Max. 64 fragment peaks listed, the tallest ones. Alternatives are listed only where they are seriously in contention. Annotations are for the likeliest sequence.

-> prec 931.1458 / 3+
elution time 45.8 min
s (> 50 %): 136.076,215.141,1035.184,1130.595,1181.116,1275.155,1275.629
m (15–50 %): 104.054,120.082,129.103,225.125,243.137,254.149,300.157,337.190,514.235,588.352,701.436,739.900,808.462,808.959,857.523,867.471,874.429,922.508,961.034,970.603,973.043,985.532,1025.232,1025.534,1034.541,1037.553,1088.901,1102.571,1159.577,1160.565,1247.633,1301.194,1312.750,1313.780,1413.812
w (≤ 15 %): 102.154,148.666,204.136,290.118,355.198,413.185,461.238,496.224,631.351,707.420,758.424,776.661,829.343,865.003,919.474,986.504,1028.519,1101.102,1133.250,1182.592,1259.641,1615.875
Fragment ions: y2 (204.14), y5 (588.35), y6 (701.44), y8 (857.52), y9 (970.60), y13 (1312.75), y14 (1413.81), y14++ (707.42), y16++ (808.46), y17++ (865.00), y18++ (922.51), y19++ (973.04), y20++ (1037.55), y22++ (1130.60), y23++ (1181.12), y25++ (1275.16), b2 (243.14), b3 (300.16), y1-H2O (129.10), b2-H2O (225.13), b4-H2O (413.19), b5-H2O (514.24), b8-H2O (829.34), a2 (215.14), internal-GMT (290.12), imm(M) (104.05), y16++ 13C (808.96)
Match: ELGMTGEETDITTTGGEVLGVILRDGK
Match probability: 99%
Molecular formula: C117H199N31O45S
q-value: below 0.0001
Protein: Diaminopimelate epimerase (dapF, A0A4P6I513)
Residues the ladder does not order: E1-L2, G6-E7, G15-V18, G20-V21, L23-D25, G26-K27

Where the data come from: Label-free proteomics of sulfate-reducing bacteria grown on different alcohols as electron donors, with lactate as a non-alcohol control, to identify the alcohol dehydrogenases and aldehyde oxidoreductases used. Desulfofundulus kuznetsovii TPOSR was grown on methanol, ethanol, propanediols, butanol, pentanol and heptanol, with and without cobalt and vitamin B12. Desulfofundulus australicum and Solidesulfovibrio carbinolicus were grown on methanol, ethanol and lactate, in biological triplicates. Conditions of this sample: material: cells; genotype: wild type; treatment: electron donor: ethanol; dose: 20 mM; medium: sulfate basal medium with cobalt and vitamin B12; time: mid-exponential phase. The proteins underwent trypsin digestion. Fragmentation: HCD; instrument: Orbitrap Exploris 480.